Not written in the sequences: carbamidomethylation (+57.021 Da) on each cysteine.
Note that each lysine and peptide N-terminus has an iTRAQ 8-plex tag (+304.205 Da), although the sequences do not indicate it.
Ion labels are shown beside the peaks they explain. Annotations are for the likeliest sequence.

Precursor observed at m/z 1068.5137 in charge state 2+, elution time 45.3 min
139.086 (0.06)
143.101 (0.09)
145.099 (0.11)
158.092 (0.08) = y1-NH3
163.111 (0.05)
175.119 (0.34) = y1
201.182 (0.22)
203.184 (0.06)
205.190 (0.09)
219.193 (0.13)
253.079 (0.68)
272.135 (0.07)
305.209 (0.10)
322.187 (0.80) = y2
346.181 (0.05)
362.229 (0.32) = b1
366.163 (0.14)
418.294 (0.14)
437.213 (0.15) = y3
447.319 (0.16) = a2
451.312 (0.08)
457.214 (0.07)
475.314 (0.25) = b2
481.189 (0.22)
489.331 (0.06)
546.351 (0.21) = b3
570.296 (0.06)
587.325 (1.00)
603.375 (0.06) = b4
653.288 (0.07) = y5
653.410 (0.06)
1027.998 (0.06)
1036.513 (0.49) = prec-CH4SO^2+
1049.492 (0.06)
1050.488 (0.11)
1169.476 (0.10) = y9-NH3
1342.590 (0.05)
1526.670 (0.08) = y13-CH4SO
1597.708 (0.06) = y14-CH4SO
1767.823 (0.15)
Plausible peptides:
1. GLAGTM(ox)VW(diox)SVETDDFR: 0.85
Modified residues: oxidation on M6 and dioxidation on W8; Mass error: -0.9 ppm; Backbone bonds with an ion: 8 of 15; Measured neutral mass: 2135.013 Da; Order not shown by the fragments: T5-E11, T12-D13

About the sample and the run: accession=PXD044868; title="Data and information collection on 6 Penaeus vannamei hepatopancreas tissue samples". Organism(s): Penaeus vannamei. Experimental condition: material: hepatopancreas; treatment: white spot syndrome virus infection; time: 12 h post infection. Proteolysis: trypsin. These spectra were measured on Q Exactive HF.